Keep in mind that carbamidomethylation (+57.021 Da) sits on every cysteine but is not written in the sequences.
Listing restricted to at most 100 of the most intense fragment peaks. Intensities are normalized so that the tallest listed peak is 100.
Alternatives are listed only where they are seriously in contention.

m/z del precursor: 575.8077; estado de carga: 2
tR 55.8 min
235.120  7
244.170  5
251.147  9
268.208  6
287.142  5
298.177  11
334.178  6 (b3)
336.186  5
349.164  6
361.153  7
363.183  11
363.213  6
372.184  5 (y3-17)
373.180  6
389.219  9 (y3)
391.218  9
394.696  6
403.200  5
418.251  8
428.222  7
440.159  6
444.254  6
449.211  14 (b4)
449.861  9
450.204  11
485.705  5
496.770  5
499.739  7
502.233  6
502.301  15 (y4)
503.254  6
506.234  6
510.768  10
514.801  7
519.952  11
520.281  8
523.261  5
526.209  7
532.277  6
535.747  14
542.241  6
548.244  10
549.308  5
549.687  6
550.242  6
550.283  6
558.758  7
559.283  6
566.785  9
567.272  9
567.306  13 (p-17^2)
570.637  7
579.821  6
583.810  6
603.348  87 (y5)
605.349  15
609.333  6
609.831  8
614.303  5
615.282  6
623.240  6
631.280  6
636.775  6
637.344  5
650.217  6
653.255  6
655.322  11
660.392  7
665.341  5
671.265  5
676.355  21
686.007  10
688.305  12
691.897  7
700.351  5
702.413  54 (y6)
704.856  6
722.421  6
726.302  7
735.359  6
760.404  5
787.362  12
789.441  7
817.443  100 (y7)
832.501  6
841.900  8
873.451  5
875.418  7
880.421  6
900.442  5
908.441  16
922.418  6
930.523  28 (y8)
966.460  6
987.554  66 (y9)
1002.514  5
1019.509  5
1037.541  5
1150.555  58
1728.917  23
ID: YGLDVTIVDR, probability 0.99
Modified residues: none
Error: -1.9 ppm
Cleavages seen: 7 of 9
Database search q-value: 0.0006
Precursor neutral mass: 1149.601 Da

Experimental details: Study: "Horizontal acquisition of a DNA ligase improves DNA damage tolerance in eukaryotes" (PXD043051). The biological source of the sample is Adineta vaga. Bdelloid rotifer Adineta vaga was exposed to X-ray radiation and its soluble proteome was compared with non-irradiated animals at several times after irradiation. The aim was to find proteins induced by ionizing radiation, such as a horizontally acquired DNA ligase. Sample details: material: whole animal soluble protein extract. Cleavage enzyme: trypsin. MS/MS acquired on timsTOF Pro.